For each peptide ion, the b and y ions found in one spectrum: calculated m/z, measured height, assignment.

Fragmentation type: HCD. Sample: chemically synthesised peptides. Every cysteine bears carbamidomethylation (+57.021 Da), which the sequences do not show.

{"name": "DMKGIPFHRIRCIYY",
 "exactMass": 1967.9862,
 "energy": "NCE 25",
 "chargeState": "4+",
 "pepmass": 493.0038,
 "ms2": [[182.081,751,"y(1)"],[247.075,27,"b(2)"],[321.668,37,"b(6)²⁺"],[345.145,42,"y(2)"],[394.206,26,"y(8)³⁺"],[432.191,122,"b(4)"],[475.580,639,"y(10)³⁺"],[504.596,50,"b(12)³⁺"],[522.276,34,"y(7)²⁺"],[542.290,332,"b(13)³⁺"],[545.275,239,"b(5)"],[574.980,208,"y(13)³⁺"],[590.806,300,"y(8)²⁺"],[596.645,1000,"b(14)³⁺"],[618.660,51,"y(14)³⁺"],[664.340,227,"y(9)²⁺"],[712.866,651,"y(10)²⁺"]]}

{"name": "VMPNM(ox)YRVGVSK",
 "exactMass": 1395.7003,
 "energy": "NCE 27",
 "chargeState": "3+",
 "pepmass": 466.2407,
 "ms2": [[147.113,19,"y(1)"],[231.116,70,"b(2)"],[234.145,30,"y(2)"],[333.213,1,"y(3)"],[404.737,2,"y(7)²⁺"],[478.255,10,"y(8)²⁺"],[489.303,5,"y(5)"],[535.277,49,"y(9)²⁺"],[583.803,1000,"y(10)²⁺"],[645.404,5,"y(6)"],[649.323,55,"y(11)²⁺"],[808.468,11,"y(7)"],[955.503,14,"y(8)"],[1069.546,11,"y(9)"]]}

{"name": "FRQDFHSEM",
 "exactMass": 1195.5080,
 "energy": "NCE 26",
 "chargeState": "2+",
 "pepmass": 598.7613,
 "ms2": [[150.058,98,"y(1)"],[366.133,103,"y(3)"],[416.198,458,"b(6)²⁺"],[459.714,567,"b(7)²⁺"],[503.192,121,"y(4)"],[524.236,1000,"b(8)²⁺"],[547.262,418,"b(4)"],[650.260,158,"y(5)"],[694.331,291,"b(5)"],[831.390,421,"b(6)"],[918.422,117,"b(7)"]]}

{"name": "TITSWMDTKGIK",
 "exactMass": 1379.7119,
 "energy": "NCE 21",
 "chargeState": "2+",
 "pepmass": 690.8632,
 "ms2": [[147.113,241,"y(1)"],[215.139,324,"b(2)"],[316.187,138,"b(3)"],[533.273,85,"y(9)²⁺"],[583.797,1000,"y(10)²⁺"],[792.428,323,"y(7)"],[978.508,107,"y(8)"],[1065.540,379,"y(9)"],[1166.587,451,"y(10)"],[1234.614,226,"b(11)"]]}

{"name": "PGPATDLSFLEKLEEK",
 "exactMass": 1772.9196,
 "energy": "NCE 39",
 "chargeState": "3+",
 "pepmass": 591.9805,
 "ms2": [[147.113,400,"y(1)"],[155.081,1000,"b(2)"],[252.134,313,"b(3)"],[276.155,448,"y(2)"],[323.171,279,"b(4)"],[323.692,29,"y(5)²⁺"],[405.198,253,"y(3)"],[424.219,58,"b(5)"],[444.755,94,"y(7)²⁺"],[518.282,714,"y(4)"],[518.290,714,"y(8)²⁺"],[539.246,760,"b(6)"],[561.806,87,"y(9)²⁺"],[618.348,79,"y(10)²⁺"],[646.377,595,"y(5)"],[652.330,127,"b(7)"],[675.861,48,"y(11)²⁺"],[726.385,125,"y(12)²⁺"],[739.362,178,"b(8)"],[761.904,106,"y(13)²⁺"],[775.420,672,"y(6)"],[810.430,35,"y(14)²⁺"],[838.941,29,"y(15)²⁺"],[886.430,74,"b(9)"],[888.504,521,"y(7)"],[999.515,18,"b(10)"],[1035.572,313,"y(8)"],[1122.604,448,"y(9)"],[1128.557,29,"b(11)"],[1235.688,129,"y(10)"],[1256.652,14,"b(12)"],[1350.715,107,"y(11)"],[1451.763,80,"y(12)"],[1522.800,43,"y(13)"]]}

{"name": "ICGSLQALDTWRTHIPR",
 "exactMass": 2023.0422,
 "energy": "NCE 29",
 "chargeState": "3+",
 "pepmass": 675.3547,
 "ms2": [[175.119,86,"y(1)"],[272.172,49,"y(2)"],[274.122,166,"b(2)"],[331.143,22,"b(3)"],[418.175,23,"b(4)"],[533.799,136,"y(8)²⁺"],[591.312,42,"y(9)²⁺"],[647.854,82,"y(10)²⁺"],[659.318,18,"b(6)"],[683.373,188,"y(11)²⁺"],[747.402,233,"y(12)²⁺"],[803.944,174,"y(13)²⁺"],[847.460,133,"y(14)²⁺"],[875.971,1000,"y(15)²⁺"],[955.986,390,"y(16)²⁺"]]}

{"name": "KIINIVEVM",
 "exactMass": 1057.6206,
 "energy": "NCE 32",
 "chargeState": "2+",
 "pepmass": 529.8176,
 "ms2": [[150.058,1000,"y(1)"],[242.186,13,"b(2)"],[249.127,412,"y(2)"],[291.702,14,"b(5)²⁺"],[355.270,84,"b(3)"],[378.169,16,"y(3)"],[405.758,13,"b(7)²⁺"],[455.292,12,"b(8)²⁺"],[469.313,87,"b(4)"],[582.397,604,"b(5)"],[681.466,333,"b(6)"],[810.508,972,"b(7)"],[909.577,277,"b(8)"]]}

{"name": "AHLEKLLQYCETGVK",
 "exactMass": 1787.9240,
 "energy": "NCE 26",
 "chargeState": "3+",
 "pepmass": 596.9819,
 "ms2": [[147.113,112,"y(1)"],[209.103,539,"b(2)"],[303.203,30,"y(3)"],[322.187,104,"b(3)"],[403.250,31,"b(7)²⁺"],[404.250,68,"y(4)"],[428.697,21,"y(7)²⁺"],[467.279,22,"b(8)²⁺"],[533.293,21,"y(5)"],[579.325,30,"b(5)"],[669.858,96,"y(11)²⁺"],[692.409,28,"b(6)"],[693.324,165,"y(6)"],[734.379,189,"y(12)²⁺"],[743.872,26,"b(12)²⁺"],[772.382,61,"b(13)²⁺"],[790.921,1000,"y(13)²⁺"],[805.493,33,"b(7)"],[856.387,322,"y(7)"],[933.552,23,"b(8)"],[984.445,151,"y(8)"],[1097.530,84,"y(9)"],[1210.614,28,"y(10)"]]}

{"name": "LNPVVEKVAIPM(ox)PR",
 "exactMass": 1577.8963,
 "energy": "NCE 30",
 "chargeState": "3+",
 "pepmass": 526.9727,
 "ms2": [[175.119,39,"y(1)"],[228.134,438,"b(2)"],[258.634,249,"y(4)²⁺"],[272.172,49,"y(2)"],[315.176,18,"y(5)²⁺"],[325.187,12,"b(3)"],[419.207,18,"y(3)"],[424.255,15,"b(4)"],[440.269,6,"b(8)²⁺"],[464.276,65,"y(8)²⁺"],[516.260,1000,"y(4)"],[523.324,25,"b(5)"],[528.797,52,"y(9)²⁺"],[578.331,240,"y(10)²⁺"],[627.866,145,"y(11)²⁺"],[629.344,165,"y(5)"],[676.392,981,"y(12)²⁺"],[700.381,375,"y(6)"],[702.900,10,"b(13)²⁺"],[733.413,95,"y(13)²⁺"],[799.449,219,"y(7)"],[927.544,83,"y(8)"],[950.567,24,"b(9)"],[1056.587,75,"y(9)"],[1155.655,37,"y(10)"]]}

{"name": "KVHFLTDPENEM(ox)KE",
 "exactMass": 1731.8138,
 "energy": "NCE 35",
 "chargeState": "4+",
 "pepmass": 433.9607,
 "ms2": [[148.060,390,"y(1)"],[256.653,34,"b(4)²⁺"],[276.155,168,"y(2)"],[313.195,120,"b(5)²⁺"],[363.719,123,"b(6)²⁺"],[365.230,147,"b(3)"],[421.232,1000,"b(7)²⁺"],[423.191,184,"y(3)"],[469.758,153,"b(8)²⁺"],[512.298,151,"b(4)"],[552.233,83,"y(4)"],[625.382,70,"b(5)"],[666.276,156,"y(5)"],[726.430,90,"b(6)"],[841.457,243,"b(7)"]]}

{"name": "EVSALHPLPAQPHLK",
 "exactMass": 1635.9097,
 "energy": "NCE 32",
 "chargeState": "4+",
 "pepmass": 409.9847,
 "ms2": [[147.113,149,"y(1)"],[229.118,48,"b(2)"],[247.658,133,"y(4)²⁺"],[260.197,192,"y(2)"],[379.889,54,"y(10)³⁺"],[395.732,428,"y(7)²⁺"],[397.256,260,"y(3)"],[452.274,42,"y(8)²⁺"],[470.273,63,"y(13)³⁺"],[494.309,1000,"y(4)"],[500.801,86,"y(9)²⁺"],[503.296,25,"y(14)³⁺"],[569.330,79,"y(10)²⁺"],[622.367,65,"y(5)"],[661.391,29,"y(12)²⁺"],[693.404,164,"y(6)"],[704.907,31,"y(13)²⁺"],[790.457,643,"y(7)"],[903.541,26,"y(8)"],[1000.594,223,"y(9)"]]}

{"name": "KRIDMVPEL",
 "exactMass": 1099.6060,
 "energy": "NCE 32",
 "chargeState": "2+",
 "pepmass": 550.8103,
 "ms2": [[132.102,201,"y(1)"],[261.145,63,"y(2)"],[358.197,673,"y(3)"],[372.215,31,"b(6)²⁺"],[420.742,50,"b(7)²⁺"],[485.263,32,"b(8)²⁺"],[513.314,160,"b(4)"],[644.355,456,"b(5)"],[743.423,1000,"b(6)"],[969.519,147,"b(8)"]]}